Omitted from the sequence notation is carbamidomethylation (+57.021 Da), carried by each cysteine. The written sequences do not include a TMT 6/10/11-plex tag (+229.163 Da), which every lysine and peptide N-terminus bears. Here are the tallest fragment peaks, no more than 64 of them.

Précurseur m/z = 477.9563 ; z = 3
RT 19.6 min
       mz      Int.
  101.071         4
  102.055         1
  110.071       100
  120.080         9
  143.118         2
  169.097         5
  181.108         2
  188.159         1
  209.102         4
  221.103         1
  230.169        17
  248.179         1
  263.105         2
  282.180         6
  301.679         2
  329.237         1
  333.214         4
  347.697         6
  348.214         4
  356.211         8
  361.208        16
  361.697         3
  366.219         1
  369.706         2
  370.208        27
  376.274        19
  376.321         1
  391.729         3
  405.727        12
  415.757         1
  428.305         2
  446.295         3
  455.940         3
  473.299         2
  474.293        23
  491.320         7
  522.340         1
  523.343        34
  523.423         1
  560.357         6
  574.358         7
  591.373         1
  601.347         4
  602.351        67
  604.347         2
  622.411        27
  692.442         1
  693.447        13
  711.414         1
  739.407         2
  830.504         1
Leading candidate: MIQHAVFK
Match probability: 99%
Mods: only the fixed ones
Precursor mass error: -0.2 ppm
Intensity explained: 83%
Cleavages seen: 7 of 7
Source protein: Signal recognition particle 54 kDa protein (SRP54, A0A8V0XZ11)
Protein positions: 74-81
Precursor neutral mass: 1430.847 Da
Peaks accounted for: H immonium (110.07), b3 (602.35), y2 (523.34), b4^2 (370.21), y3 (622.41), b2 (474.29), y1 (376.27), intact tag (230.17), b1 (361.21), y4 (693.45), b5^2 (405.73), F immonium (120.08), a3 (574.36), int(HA) (209.10), a1 (333.21), Q immonium (101.07), b4-17^2 (361.70), a2 (446.30), int(HA-28) (181.11), b4 (739.41), y5 (830.50), y5^2 (415.76), a4 (711.41)

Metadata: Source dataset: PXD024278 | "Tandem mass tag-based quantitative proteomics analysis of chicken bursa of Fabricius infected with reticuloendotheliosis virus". Material from Gallus gallus was analysed. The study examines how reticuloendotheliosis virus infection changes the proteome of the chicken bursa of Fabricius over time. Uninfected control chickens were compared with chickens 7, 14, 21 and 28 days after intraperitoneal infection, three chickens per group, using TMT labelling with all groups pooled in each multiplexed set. Sample conditions: strain: specific-pathogen-free chicken; material: bursa of Fabricius; fraction: 5. Digestion of the proteins employed trypsin. Measured on Q Exactive Plus (HCD).